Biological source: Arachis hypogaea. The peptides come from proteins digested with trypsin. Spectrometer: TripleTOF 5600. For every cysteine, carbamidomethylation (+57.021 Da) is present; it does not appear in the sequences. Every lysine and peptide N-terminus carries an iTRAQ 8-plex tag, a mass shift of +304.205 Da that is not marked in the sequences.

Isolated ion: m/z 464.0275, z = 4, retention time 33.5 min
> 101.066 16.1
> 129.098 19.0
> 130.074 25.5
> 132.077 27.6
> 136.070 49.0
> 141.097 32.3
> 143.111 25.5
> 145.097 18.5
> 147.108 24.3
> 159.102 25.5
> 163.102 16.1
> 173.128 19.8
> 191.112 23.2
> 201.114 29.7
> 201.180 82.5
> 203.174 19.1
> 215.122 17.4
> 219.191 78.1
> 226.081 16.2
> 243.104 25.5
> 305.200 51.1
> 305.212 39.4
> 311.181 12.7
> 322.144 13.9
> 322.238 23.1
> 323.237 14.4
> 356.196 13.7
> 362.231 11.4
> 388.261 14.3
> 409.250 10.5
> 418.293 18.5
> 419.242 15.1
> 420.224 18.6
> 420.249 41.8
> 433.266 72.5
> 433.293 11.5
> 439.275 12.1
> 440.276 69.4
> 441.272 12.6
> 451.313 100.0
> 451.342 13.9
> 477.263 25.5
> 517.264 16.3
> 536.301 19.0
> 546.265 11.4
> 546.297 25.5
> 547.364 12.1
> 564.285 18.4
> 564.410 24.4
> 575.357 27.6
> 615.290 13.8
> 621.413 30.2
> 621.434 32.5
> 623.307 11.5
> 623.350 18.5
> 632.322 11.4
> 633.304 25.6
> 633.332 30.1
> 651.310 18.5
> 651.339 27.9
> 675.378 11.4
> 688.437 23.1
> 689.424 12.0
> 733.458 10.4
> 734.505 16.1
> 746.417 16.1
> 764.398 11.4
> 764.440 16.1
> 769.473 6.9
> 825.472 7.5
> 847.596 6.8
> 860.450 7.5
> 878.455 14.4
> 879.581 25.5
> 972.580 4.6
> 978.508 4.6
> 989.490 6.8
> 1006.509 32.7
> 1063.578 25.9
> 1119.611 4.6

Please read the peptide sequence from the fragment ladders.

The precursor appears at m/z 464.0275 with charge 4+; its neutral mass is 1852.081 Da.

We read the y series from the C-terminus, starting from water plus a proton (19.018):
y1 451.313: +432.295 = K(+304.21)
y2 564.410: +113.097 = L/I
y3 621.434: +57.024 = G
y4 734.505: +113.071 = L/I
y5 847.596: +113.091 = L/I
Spacing between the final y ion and MH+: 1005.49 = a stretch of undetermined residues

Starting from a proton (1.007), the b series reads from the N-terminus:
b2 477.263: +476.256 = a gap that may be D + G, after taking off the terminal +304.21 (this step gives no order)
b3 564.285: +87.022 = S
b5 764.398: +200.113 = a gap that may be L/I + S, or T + V (this step gives no order)
b6 878.455: +114.057 = N
b7 1006.509: +128.054 = Q
b8 1119.611: +113.102 = L/I

Putting the steps together: [476.256 Da]S[200.113 Da]NQLLGLK. This is not a full sequence. L stands for leucine or isoleucine, which have the same mass.

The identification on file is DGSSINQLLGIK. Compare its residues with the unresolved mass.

476.256 = [+304.2054]-DG (calculated 476.254)
200.113 = SI (calculated 200.116)
Total: 1852.088 Da calculated, 1852.081 Da from the precursor.

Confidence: 0.99
Identified fragments: 451.313 = y1; 564.410 = y2; 621.434 = y3; 734.505 = y4; 847.596 = y5; 477.263 = b2; 564.285 = b3; 764.398 = b5; 878.455 = b6; 1006.509 = b7; 1119.611 = b8; 633.304 = b4-H2O; 860.450 = b6-H2O; 989.490 = b7-NH3; 536.301 = a3; 305.212 = whole tag